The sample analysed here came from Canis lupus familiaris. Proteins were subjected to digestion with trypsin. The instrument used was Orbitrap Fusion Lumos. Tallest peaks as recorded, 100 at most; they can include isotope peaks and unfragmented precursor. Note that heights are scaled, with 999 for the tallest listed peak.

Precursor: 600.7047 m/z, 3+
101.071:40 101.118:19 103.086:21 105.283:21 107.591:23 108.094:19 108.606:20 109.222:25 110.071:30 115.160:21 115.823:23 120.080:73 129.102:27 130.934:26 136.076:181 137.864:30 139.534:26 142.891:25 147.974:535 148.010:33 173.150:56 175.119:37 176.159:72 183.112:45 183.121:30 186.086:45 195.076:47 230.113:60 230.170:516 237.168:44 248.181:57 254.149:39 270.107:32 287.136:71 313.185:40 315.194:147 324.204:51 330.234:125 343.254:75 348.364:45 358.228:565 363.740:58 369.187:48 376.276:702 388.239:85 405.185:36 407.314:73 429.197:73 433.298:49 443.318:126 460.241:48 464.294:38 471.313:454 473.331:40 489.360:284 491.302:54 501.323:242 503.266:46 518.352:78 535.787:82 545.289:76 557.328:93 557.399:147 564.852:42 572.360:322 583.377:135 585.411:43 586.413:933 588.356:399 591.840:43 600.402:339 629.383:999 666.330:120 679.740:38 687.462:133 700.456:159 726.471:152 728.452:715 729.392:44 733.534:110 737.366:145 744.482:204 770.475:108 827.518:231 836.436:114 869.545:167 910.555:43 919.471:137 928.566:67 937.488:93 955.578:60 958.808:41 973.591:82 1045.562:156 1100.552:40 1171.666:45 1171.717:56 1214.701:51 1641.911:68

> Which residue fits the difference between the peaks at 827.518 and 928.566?
The gap is 101.048, which matches threonine (T), residue mass 101.048.

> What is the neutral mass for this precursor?
1799.092 Da, calculated as (m/z − 1.00728) × 3.

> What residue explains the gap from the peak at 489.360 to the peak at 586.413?
Observed difference: 97.053. Matching residue: proline (P). Residue mass: 97.053.

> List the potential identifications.
* (tmt)-GTIQVVTQGTPLK(tmt) [confident]

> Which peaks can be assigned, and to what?
376.276 = y1 +K(tmt), 489.360 = y2 +L, 586.413 = y3 +P, 687.462 = y4 +T, 744.482 = y5 +G, 973.591 = y7 +TQ, 1171.717 = y9 +VV, 388.239 = b2 +(tmt)-GT, 501.323 = b3 +I, 629.383 = b4 +Q, 728.452 = b5 +V, 827.518 = b6 +V, 928.566 = b7 +T, 1214.701 = b10 +QGT, 726.471 = y5-H2O, 363.740 = y5-H2O²⁺, 955.578 = y7-H2O, 910.555 = b7-H2O, 473.331 = a3, 700.456 = a5, 186.086 = internal QG, 230.113 = internal TQ, 287.136 = internal TQG, 101.071 = immonium Q, 230.170 = intact tag

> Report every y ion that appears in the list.
y1, y2, y3, y4, y5, y7 and y9.

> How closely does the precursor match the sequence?
By calculation the m/z is 600.7047, which means an error of 0.0 ppm.

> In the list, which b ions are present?
b2, b3, b4, b5, b6, b7 and b10.

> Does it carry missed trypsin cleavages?
It has none.